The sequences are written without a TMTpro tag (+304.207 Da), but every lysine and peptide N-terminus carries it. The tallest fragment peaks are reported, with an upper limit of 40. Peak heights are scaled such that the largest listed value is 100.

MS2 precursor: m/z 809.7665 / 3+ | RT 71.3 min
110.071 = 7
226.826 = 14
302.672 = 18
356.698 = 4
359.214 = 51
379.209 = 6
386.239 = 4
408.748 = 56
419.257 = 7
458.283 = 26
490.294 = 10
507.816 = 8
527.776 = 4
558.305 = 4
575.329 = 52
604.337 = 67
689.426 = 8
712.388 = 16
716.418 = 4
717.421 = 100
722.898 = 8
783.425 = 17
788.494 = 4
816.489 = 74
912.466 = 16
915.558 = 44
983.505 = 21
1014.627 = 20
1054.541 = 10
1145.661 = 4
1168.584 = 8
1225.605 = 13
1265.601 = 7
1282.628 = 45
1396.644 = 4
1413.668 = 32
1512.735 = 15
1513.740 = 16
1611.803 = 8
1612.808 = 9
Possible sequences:
#1 NANLVVVMGGNAAEAHPVGFR - near certain, 99%
Formula: C100[13C]7H172N30[15N]2O30S; Precursor mass error: -1.5 ppm; Observed mass: 2426.278 Da
Identified fragments: 110.071 = Imm-H; 356.698 = y_6 2+; 379.209 = y_3; 419.257 = b_1; 490.294 = b_2; 527.776 = y_10 2+; 558.305 = y_5-NH3; 575.329 = y_5; 604.337 = b_3; 689.426 = a_4; 712.388 = y_6; 717.421 = b_4; 783.425 = y_7; 788.494 = a_5; 816.489 = b_5; 912.466 = y_8; 915.558 = b_6; 983.505 = y_9; 1014.627 = b_7; 1054.541 = y_10; 1145.661 = b_8; 1168.584 = y_11; 1225.605 = y_12; 1265.601 = y_13-NH3; 1282.628 = y_13; 1396.644 = y_14-NH3; 1413.668 = y_14; 1512.735 = y_15; 1513.740 = y_15 M+1; 1611.803 = y_16; 1612.808 = y_16 M+1

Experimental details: The digest was prepared with trypsin. Instrument = Orbitrap Fusion Lumos.